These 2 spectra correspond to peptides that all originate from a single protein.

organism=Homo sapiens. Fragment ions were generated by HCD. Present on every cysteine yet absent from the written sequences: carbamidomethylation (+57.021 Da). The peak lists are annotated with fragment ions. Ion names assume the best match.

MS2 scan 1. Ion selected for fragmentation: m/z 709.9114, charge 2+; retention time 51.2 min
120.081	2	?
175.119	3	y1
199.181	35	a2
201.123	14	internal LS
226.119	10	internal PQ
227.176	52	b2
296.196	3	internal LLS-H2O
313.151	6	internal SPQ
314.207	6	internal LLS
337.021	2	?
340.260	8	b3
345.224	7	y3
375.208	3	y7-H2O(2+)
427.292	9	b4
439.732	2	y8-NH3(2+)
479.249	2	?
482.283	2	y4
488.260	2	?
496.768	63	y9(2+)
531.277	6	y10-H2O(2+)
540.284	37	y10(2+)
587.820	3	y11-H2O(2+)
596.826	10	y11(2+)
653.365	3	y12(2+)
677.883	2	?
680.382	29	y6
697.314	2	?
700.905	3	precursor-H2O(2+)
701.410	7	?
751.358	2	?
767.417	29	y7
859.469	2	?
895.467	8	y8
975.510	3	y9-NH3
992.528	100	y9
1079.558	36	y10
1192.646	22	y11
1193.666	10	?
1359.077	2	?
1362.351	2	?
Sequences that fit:
- LLLSPQSPTHGLR [99%]

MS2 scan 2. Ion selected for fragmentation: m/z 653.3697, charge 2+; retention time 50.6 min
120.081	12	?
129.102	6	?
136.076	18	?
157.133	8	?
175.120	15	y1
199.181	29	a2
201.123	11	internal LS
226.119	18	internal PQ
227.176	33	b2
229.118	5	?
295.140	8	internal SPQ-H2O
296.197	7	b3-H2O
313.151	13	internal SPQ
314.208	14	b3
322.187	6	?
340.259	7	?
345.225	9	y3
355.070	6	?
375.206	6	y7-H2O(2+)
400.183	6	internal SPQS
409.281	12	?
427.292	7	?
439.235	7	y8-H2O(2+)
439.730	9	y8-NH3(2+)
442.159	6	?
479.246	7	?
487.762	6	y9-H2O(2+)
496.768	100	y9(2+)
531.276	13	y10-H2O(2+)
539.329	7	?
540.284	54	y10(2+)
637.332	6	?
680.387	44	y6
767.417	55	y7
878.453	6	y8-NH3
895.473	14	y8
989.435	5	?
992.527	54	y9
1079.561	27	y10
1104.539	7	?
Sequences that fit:
- LLSPQSPTHGLR [99%]

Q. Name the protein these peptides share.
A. Protein fuzzy homolog (FUZ, Q9BT04).

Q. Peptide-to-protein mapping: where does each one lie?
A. LLLSPQSPTHGLR (392-404), LLSPQSPTHGLR (393-404).

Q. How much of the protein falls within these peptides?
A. The sequence coverage is 13 of 418 residues, equal to 3%.